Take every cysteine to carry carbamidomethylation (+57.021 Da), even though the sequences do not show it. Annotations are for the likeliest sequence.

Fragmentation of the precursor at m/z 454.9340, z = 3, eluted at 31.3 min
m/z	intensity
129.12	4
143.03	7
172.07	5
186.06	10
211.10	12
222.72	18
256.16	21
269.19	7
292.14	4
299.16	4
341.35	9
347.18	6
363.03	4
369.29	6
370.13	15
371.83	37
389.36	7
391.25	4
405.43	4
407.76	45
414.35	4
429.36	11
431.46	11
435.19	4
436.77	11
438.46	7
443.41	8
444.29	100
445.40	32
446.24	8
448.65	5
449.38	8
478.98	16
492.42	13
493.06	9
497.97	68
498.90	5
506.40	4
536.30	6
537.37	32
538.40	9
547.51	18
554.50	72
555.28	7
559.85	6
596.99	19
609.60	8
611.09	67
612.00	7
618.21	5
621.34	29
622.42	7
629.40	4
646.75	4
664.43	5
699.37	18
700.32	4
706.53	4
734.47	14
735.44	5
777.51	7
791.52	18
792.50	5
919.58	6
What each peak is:
y(3)+ +ATR: 347.18
y(4)+ +P: 444.29
y(4)++: 222.72
y(6)+ +GK: 629.40
y(7)++ +I: 371.83
y(8)++ +D: 429.36
y(9)++ +H: 497.97
y(10)++ +L: 554.50
y(10)+++: 370.13
y(11)++ +L: 611.09
y(11)+++: 407.76
y(12)+++ +A: 431.46
b(2)+ +AA: 143.03
b(3)+ +L: 256.16
b(4)+ +L: 369.29
b(5)+ +H: 506.40
b(6)+ +D: 621.34
b(7)+ +I: 734.47
b(8)+ +G: 791.52
b(9)+ +K: 919.58
y(4)+ iso1: 445.40
b(6)+ iso1: 622.42
b(7)+ iso1: 735.44
b(8)+ iso1: 792.50
Possible identities:
1) AALLHDIGKPATR 99%
Calculated mass: 1361.7779 Da
Matched intensity: 65%
Cleavages seen: 10 of 12

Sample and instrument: The sample comes from Cutibacterium granulosum DSM 20700. The peptides come from proteins digested with trypsin. Tandem mass spectra were obtained on Orbitrap Fusion Lumos by means of CID fragmentation. Expect fragment mass errors of up to 0.5 m/z.